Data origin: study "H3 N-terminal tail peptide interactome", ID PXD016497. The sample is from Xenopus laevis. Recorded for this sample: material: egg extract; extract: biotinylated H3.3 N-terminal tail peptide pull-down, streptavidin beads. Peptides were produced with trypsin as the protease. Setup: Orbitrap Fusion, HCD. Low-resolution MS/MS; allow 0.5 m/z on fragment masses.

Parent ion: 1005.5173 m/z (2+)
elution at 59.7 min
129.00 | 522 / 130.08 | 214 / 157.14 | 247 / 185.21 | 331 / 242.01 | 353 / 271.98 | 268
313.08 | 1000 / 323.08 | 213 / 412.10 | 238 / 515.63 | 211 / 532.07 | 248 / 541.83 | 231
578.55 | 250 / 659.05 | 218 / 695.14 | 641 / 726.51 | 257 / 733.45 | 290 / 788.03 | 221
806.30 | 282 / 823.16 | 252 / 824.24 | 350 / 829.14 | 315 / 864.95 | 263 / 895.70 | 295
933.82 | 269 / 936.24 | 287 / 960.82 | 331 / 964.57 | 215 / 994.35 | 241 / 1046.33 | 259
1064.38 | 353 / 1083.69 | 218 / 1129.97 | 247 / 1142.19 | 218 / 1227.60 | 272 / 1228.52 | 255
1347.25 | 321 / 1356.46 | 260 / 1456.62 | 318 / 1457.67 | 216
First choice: ALQIQTQYQLQYEQQK
Assignment confidence: confident
Alternative assignments: n/a
PTMs: none
Calculated monoisotopic mass: 2009.0218 Da
Precursor error: -0.9 ppm
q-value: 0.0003
Residues whose order the peaks leave open: A1-L2, I4-Q5, T6-Q7, E13-K16
Fragment ions:
y1-H2O	129.00
a2	157.14
b2	185.21
b3	313.08
y4	532.07
y5	695.14
y6-NH3	806.30
y6	823.16
y7	936.24
y8-H2O or a9	1046.33
y8	1064.38
y9	1227.60
y9 isotope	1228.52
y11	1456.62
y11 isotope	1457.67